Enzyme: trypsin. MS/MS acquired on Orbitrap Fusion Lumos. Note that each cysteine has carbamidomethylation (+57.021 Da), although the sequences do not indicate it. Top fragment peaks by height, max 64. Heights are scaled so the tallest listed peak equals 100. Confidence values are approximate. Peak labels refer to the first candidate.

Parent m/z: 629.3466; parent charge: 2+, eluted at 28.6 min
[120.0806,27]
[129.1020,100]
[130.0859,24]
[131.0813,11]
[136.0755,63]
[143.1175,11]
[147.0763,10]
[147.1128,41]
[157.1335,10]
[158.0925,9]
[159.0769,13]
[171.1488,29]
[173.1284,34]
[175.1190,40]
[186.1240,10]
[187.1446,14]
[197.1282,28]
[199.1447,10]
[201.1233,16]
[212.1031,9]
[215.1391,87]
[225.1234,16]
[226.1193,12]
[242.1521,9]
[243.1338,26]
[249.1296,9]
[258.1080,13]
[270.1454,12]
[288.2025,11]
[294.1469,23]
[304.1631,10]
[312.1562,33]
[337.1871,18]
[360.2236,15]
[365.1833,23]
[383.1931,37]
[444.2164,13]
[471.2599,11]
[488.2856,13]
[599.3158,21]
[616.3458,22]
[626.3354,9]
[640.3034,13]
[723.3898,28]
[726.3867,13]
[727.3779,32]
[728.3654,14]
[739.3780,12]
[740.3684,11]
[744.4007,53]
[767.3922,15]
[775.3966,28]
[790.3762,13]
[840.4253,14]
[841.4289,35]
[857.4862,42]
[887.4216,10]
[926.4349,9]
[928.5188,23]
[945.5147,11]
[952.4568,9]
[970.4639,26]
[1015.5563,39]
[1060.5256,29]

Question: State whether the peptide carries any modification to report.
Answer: No reportable modification.

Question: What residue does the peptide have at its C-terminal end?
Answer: K = lysine.

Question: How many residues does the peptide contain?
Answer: 11 amino acid residues.

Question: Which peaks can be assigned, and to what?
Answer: 147.1128 y1 | 360.2236 y3 | 488.2856 y4 | 616.3458 y5 | 744.4007 y6 | 857.4862 y7 | 928.5188 y8 | 1015.5563 y9 | 243.1338 b2 | 129.1020 y1-H2O | 130.0859 y1-NH3 | 471.2599 y4-NH3 | 599.3158 y5-NH3 | 727.3779 y6-NH3 | 225.1234 b2-H2O | 312.1562 b3-H2O | 383.1931 b4-H2O | 215.1391 a2

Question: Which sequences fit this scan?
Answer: ELSALQQQNVK (prob. 0.99)

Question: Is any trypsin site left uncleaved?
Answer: No.

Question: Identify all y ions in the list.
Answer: y1, y3, y4, y5, y6, y7, y8 and y9.

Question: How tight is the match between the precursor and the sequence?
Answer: Since the calculated m/z is 629.3435, the error works out to +4.9 ppm.